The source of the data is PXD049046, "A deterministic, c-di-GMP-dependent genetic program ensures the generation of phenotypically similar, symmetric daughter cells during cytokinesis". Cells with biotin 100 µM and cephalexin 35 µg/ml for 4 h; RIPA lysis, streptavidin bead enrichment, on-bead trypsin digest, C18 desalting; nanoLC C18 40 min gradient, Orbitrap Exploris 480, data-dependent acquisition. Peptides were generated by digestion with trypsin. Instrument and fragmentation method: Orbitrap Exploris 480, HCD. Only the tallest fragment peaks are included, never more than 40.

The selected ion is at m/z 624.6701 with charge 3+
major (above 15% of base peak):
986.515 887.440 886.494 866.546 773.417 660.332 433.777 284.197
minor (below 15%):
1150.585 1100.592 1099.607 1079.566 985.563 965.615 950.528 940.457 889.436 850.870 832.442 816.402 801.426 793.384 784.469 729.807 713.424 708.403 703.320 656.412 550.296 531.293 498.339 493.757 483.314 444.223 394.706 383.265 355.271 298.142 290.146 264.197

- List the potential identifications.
  EHPQGPGIAVIIEQIDR
Match confidence: 99%

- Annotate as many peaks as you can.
  773.417 y6; 660.332 y5; 887.440 b9; 886.494 y7; 986.515 b10; 531.293 y4; 444.223 b9++; 493.757 b10++; 703.320 b7; 816.402 b8; 985.563 y8; 1099.607 b11; 550.296 b11++; 290.146 y2
Apparently also in the isolation window: LAVVPISLPALR, charge 2, m/z 624.91; its peaks: 284.197 b3; 383.265 b4; 656.412 y6; 866.546 y8; 965.615 y9